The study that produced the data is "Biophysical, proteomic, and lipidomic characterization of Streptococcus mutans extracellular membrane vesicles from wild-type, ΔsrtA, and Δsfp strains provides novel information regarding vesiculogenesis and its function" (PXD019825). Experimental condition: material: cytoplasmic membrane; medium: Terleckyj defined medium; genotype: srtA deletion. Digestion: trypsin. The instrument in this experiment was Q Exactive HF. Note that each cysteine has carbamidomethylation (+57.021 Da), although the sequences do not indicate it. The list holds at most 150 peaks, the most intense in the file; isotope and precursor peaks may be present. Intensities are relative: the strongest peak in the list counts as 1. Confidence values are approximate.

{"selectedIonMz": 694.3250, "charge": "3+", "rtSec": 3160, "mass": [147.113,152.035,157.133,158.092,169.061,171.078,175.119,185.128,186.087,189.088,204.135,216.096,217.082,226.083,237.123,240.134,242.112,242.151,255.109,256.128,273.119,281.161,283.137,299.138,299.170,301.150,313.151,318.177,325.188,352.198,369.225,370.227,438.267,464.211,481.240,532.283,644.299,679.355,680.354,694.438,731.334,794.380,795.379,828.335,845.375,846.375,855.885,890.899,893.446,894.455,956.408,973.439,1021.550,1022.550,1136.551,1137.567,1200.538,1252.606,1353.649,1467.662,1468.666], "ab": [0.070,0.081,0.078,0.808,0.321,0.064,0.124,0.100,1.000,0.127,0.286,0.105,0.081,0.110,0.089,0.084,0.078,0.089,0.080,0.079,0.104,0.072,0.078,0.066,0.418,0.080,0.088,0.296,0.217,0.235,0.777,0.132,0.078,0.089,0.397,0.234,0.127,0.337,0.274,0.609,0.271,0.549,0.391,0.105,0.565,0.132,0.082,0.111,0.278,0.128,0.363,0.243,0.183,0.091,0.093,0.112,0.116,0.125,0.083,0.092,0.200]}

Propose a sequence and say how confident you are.
GQSATATYTNLQNSYYNGK (prob. 99%)

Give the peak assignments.
147.113 = y1 | 158.092 = a2 | 169.061 = b2-NH3 | 186.087 = b2 | 204.135 = y2 | 216.096 = int. QS | 242.151 = int. LQ | 255.109 = b3-H2O | 273.119 = b3 | 301.150 = y3-NH3 | 318.177 = y3 | 464.211 = y4-NH3 | 481.240 = y4 | 644.299 = y5 | 731.334 = y6 | 845.375 = y7 | 846.375 = y7+i | 956.408 = y8-NH3 | 973.439 = y8
Likely also present: NAIANQDTDDKVDFYPPR (3+, m/z 693.66): 175.119 = y1 | 299.170 = b3 | 369.225 = y3 | 679.355 = y5 | 794.380 = y6 | 893.446 = y7 | 1021.550 = y8